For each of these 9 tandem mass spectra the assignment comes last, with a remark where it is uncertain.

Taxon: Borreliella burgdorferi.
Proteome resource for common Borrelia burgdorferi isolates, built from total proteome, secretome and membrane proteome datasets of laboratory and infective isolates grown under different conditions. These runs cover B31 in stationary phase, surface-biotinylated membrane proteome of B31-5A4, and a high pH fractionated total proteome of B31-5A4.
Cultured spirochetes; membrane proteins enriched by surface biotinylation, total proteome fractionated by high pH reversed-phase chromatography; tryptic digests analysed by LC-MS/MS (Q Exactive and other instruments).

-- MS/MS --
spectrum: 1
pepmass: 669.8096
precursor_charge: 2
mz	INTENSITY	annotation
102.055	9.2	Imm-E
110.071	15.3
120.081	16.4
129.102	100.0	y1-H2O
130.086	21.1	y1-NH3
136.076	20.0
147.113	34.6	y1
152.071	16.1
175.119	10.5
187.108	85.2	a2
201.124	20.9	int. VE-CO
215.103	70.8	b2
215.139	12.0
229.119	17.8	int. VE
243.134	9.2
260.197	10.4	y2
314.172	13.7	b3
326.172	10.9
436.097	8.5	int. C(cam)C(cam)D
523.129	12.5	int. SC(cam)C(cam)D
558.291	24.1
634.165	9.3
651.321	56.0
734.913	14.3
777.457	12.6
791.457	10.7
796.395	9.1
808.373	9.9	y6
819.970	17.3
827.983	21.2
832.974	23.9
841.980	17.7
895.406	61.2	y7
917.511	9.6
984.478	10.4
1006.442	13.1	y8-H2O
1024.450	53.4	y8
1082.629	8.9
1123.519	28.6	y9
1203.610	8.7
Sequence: DVVESC(cam)C(cam)DILK at M+1
P(correct): 0.99
Matched intensity: 61%
Order not fixed by the main ion series: D1-V2, C6-I9

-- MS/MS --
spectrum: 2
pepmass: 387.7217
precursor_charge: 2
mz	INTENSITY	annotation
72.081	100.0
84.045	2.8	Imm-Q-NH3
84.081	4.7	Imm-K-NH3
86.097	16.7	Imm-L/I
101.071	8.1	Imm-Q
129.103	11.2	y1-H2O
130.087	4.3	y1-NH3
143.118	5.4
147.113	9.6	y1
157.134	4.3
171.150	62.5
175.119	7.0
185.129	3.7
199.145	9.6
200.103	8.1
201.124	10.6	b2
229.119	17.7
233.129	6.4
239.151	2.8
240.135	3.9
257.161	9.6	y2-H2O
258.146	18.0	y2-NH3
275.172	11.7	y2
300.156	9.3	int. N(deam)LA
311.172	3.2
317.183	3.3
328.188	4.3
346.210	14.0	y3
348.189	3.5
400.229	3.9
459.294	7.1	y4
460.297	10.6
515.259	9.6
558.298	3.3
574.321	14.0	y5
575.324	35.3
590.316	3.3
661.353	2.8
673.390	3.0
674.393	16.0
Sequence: SLN(deam)LAQK
P(correct): 0.99
Matched intensity: 31%
Order not fixed by the main ion series: S1-L2

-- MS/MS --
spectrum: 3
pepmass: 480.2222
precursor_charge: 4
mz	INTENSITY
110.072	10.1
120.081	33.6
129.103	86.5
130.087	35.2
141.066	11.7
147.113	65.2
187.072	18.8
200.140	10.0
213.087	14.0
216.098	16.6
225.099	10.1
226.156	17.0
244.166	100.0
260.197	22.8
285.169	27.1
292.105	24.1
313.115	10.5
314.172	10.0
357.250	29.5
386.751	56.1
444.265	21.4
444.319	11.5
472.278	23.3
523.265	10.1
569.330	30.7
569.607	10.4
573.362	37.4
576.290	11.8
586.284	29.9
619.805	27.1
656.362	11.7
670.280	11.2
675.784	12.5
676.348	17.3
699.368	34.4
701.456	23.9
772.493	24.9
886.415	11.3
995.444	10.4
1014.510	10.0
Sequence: not identified

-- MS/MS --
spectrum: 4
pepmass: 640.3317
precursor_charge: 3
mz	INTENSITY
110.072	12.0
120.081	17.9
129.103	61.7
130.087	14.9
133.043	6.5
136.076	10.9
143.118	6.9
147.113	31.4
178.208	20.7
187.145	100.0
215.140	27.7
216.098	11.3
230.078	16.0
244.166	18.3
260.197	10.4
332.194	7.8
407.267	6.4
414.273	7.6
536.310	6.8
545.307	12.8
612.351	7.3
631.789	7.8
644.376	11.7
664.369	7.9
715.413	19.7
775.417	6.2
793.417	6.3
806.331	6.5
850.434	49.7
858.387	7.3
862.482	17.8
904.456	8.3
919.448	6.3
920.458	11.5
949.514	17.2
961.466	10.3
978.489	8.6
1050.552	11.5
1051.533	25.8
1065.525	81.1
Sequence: no reliable match

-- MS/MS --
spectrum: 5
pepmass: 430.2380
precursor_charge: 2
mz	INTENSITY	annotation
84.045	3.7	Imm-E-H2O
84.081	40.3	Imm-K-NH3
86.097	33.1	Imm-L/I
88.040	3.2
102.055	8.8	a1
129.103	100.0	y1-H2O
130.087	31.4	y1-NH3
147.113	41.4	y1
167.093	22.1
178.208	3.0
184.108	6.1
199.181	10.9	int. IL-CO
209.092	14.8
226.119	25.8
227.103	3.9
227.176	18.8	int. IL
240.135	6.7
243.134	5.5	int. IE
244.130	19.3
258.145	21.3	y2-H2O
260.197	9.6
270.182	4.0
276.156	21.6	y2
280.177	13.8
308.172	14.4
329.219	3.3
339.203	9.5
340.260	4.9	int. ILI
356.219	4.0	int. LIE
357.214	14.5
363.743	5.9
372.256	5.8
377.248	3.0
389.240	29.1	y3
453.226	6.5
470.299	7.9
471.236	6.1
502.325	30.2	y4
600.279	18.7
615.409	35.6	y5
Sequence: (ac)-SN(deam)ILIEK
P(correct): 0.90
Matched intensity: 66%
Order not fixed by the main ion series: S1-N2

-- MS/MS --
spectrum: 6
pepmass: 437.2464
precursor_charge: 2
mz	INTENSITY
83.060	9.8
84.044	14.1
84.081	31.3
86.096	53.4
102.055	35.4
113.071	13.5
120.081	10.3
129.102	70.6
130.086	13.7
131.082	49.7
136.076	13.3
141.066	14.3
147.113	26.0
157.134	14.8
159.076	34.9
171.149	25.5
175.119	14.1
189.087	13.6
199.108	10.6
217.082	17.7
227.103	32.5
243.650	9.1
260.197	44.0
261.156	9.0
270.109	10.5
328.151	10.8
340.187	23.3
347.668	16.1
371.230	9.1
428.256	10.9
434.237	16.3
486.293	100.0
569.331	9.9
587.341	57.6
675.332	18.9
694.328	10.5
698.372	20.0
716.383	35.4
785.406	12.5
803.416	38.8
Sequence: no reliable match

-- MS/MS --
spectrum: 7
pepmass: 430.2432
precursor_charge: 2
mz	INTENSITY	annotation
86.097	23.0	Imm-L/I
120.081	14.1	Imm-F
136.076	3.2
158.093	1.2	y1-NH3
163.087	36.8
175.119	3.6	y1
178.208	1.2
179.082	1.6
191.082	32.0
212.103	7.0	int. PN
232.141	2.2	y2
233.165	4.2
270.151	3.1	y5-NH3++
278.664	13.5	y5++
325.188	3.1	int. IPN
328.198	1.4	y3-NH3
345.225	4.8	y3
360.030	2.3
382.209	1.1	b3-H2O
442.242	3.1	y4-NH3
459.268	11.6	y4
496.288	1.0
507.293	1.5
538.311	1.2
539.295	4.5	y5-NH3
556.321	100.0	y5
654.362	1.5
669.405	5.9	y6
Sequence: (ac)-FIPNLGR at M+1
P(correct): 0.90
Matched intensity: 70%
Order not fixed by the main ion series: none

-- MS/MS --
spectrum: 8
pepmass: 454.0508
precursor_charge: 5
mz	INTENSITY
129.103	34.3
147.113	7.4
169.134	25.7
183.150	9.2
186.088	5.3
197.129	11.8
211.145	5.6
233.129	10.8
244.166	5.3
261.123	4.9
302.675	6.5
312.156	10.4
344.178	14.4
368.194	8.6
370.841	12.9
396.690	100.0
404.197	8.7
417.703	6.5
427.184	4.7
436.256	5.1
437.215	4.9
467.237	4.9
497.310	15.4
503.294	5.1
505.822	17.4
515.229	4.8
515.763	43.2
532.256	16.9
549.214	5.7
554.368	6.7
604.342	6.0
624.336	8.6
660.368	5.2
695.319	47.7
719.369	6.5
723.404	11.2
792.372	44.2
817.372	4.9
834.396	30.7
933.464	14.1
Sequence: unassigned

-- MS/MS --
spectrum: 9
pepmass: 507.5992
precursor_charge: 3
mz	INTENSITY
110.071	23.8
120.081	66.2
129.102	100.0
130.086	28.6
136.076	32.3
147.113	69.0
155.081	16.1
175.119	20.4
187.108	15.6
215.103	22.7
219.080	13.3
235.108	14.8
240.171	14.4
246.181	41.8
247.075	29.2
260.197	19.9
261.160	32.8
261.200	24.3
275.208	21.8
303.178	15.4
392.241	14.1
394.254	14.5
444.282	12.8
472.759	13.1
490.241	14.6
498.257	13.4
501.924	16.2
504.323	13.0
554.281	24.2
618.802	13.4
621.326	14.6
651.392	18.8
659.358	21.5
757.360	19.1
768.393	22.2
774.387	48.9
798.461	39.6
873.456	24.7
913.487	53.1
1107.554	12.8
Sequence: unidentified